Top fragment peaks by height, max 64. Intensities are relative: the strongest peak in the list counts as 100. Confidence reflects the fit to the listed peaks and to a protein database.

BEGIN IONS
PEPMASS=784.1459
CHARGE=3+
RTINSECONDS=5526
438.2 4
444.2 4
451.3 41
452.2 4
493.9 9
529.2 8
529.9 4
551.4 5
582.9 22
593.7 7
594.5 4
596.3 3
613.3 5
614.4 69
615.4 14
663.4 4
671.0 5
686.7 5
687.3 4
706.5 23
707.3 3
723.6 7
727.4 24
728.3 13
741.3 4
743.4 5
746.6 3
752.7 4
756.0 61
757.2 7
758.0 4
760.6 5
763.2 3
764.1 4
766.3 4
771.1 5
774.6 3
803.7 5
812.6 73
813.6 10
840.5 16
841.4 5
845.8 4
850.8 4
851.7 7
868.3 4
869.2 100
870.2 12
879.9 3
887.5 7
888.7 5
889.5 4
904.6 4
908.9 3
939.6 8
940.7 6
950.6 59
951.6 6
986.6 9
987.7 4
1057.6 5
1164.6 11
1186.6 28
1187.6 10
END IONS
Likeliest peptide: [+304.2071]-IEQVIVAEPGAVLLYK[+304.2071]
Posterior probability: 0.99
Also possible: none found
Modifications: a TMTpro tag on the N-terminus and a TMTpro tag on K16; Calculated mass: 2349.4169 Da; Share of listed intensity explained: 79%; Bonds covered: 11 of 15; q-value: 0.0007; Source protein: Conserved oligomeric Golgi complex subunit 6 (COG6, Q9Y2V7); Residues: 361-376; Precursor neutral mass: 2349.416 Da; Order taken from the database: I1-V4, P9-G10
Interpreted peaks: 451.3 -> y1, 452.2 -> y1 M+1, 493.9 -> b6^2, 529.2 -> b2-H2O or b7^2, 582.9 -> y8^2, 596.3 -> y2-H2O, 614.4 -> y2, 615.4 -> y2 M+1, 671.0 -> b10^2, 706.5 -> b11^2, 727.4 -> y3, 728.3 -> y3 M+1, 756.0 -> b12^2, 774.6 -> b4, 812.6 -> b13^2, 840.5 -> y4, 841.4 -> y4 M+1, 869.2 -> b14^2, 887.5 -> b5, 939.6 -> y5, 940.7 -> y5 M+1, 950.6 -> b15^2, 986.6 -> b6, 987.7 -> b6 M+1, 1057.6 -> b7, 1164.6 -> y8, 1186.6 -> b8, 1187.6 -> b8 M+1

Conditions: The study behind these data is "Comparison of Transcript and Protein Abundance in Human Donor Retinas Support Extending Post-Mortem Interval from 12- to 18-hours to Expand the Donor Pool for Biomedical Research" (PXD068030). Organism of origin: Homo sapiens. Conditions of this sample: material: retina (macular punch inferior to fovea); mixed in multiplex: post-mortem interval 12 h and 18 h, 7 donors; fraction: high pH fraction 31% acetonitrile. Digestion of the proteins employed trypsin. Spectra were recorded on Orbitrap Eclipse using CID fragmentation. The fragment scans are low resolution (about ±0.5 m/z).